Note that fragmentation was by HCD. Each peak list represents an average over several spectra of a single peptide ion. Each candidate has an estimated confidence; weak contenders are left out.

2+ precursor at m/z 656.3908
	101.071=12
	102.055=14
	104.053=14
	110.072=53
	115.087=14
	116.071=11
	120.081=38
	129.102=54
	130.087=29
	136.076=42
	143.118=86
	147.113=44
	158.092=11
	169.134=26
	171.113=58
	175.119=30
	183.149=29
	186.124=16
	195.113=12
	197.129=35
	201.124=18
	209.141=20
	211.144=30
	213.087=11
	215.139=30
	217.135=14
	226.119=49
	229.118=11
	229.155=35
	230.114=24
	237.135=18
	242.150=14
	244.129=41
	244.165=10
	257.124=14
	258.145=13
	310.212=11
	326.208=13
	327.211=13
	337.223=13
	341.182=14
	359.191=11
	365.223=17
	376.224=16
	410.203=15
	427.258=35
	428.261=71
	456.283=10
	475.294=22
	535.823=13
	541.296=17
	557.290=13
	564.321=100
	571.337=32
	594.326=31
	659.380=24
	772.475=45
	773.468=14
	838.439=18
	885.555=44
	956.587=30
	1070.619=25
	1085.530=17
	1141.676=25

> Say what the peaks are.
y(1) +K = 147.11; y(5) = 659.38; y(6) +L = 772.48; y(7) +L = 885.56; y(8) +A = 956.59; y(9) +N = 1070.62; y(9)++ = 535.82; y(10) +A = 1141.68; y(10)++ = 571.34; b(2) +GI = 171.11; b(3) +A = 242.15; y(1)-H2O = 129.10; y(1)-NH3 = 130.09; y(2)-H2O = 258.15; b(5)-NH3 = 410.20; a(2) = 143.12; internal ANA = 257.12; immonium E = 102.06; y(6) isotope = 773.47

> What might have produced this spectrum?
GIANALLNRLEK
Estimated confidence: confident

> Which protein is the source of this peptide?
Acetyltransferase YpeA (ypeA, P76539), residues 82 to 93.

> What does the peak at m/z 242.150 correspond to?
m/z: 242.150 | Ion: b(3) | Description: the first 3 residues (GIA), charge 1+